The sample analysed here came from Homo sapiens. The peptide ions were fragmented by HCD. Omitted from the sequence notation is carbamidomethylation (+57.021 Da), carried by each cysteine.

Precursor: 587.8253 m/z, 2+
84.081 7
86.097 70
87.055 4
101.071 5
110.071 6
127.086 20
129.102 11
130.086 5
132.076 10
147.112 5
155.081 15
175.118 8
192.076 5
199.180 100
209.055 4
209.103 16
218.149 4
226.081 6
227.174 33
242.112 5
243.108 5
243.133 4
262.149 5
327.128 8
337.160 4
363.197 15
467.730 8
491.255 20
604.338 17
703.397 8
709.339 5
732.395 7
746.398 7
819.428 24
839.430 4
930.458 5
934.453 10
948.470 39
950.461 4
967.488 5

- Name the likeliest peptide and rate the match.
  LIESQIQTSR, 99%

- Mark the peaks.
  86.097 imm. L/I; 101.071 imm. Q; 175.118 y1; 199.180 a2; 227.174 b2; 243.133 internal IE; 262.149 y2; 363.197 y3; 491.255 y4; 604.338 y5; 732.395 y6; 819.428 y7; 930.458 y8-H2O; 948.470 y8